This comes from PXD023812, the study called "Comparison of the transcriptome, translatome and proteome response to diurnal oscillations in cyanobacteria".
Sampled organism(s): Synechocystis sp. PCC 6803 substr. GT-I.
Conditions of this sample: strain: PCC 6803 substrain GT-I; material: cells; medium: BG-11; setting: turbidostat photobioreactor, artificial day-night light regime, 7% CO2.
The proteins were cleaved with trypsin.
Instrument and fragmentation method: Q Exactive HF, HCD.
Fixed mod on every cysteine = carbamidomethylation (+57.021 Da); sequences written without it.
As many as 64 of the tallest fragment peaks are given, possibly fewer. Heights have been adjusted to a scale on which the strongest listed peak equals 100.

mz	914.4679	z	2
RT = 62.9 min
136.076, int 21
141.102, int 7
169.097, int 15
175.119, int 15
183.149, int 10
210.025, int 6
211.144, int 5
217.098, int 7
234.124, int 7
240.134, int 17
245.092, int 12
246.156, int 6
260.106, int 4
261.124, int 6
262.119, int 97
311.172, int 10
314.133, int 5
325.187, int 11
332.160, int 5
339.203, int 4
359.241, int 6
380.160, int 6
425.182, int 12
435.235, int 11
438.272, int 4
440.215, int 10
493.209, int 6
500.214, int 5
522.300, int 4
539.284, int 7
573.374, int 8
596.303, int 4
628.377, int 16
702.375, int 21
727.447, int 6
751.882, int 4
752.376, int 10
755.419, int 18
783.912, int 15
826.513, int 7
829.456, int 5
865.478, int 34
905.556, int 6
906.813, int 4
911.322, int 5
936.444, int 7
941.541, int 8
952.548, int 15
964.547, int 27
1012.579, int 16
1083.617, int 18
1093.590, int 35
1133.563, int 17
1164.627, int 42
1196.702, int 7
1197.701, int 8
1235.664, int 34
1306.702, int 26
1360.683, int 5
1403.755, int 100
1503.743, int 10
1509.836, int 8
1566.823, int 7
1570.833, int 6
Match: FNYPAAAEVYETLLAR (99%)
Chemical formula: C85H126N20O25; Share of listed intensity explained: 67%; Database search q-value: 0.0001; Taxon: Synechocystis sp.; Precursor neutral mass: 1826.921 Da
Annotation: 136.076 [Imm-Y], 141.102 [int. PA-CO], 169.097 [int. PA], 175.119 [y1], 234.124 [a2], 240.134 [int. PAA], 245.092 [b2-NH3], 246.156 [y2], 261.124 [int. YP], 262.119 [b2], 311.172 [int. PAAA], 332.160 [int. YPA], 359.241 [y3], 425.182 [b3], 440.215 [int. PAAAE], 539.284 [int. PAAAEV], 573.374 [y5], 702.375 [y13 2+], 783.912 [y14 2+], 865.478 [y7], 964.547 [y8], 1093.590 [y9], 1164.627 [y10], 1235.664 [y11], 1306.702 [y12], 1403.755 [y13], 1566.823 [y14]